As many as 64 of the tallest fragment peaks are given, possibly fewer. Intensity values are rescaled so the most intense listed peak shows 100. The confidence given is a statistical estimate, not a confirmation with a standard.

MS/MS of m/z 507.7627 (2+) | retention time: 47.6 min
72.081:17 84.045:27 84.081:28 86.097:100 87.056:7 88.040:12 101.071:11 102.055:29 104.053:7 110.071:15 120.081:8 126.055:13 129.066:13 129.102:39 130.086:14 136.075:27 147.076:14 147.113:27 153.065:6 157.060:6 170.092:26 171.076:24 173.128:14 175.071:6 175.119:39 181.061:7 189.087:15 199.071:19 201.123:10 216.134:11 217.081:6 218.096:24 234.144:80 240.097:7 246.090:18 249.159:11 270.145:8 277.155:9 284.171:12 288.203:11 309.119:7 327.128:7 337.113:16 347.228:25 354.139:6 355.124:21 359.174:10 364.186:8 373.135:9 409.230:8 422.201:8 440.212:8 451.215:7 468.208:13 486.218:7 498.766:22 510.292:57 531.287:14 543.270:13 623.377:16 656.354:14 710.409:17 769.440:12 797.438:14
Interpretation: ESSSIYISK with an M+1 precursor (90%)
Mods: none
Chemical formula: C44H72N10O17
Calculated monoisotopic mass: 1012.5077 Da
Ions assigned:
86.097,immonium L/I
234.144,y2
510.292,y4
129.102,y1-H2O
102.055,a1
84.081,immonium K-NH3
147.113,y1
84.045,immonium E-H2O
136.075,immonium Y
347.228,y3
199.071,b2-H2O
710.409,y6
623.377,y5
189.087,a2
130.086,y1-NH3
797.438,y7
147.076,internal SS-CO
173.128,internal SI-CO
249.159,internal IY-CO
216.134,y2-H2O
201.123,internal SI
277.155,internal IY
373.135,b4-H2O
364.186,internal SIY
451.215,internal SSIY
486.218,b5-H2O
217.081,b2
157.060,internal SS-H2O
175.071,internal SS
Likely interfering peptide: NMLIMQHK/2 at m/z 507.76, with b2 246.090, y2 284.171, b3 359.174, y4 543.270, y5 656.354, y6 769.440

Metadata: Species listed for the study: Homo sapiens and Mus musculus. The digestion used trypsin. Mass spectrometer: Q Exactive.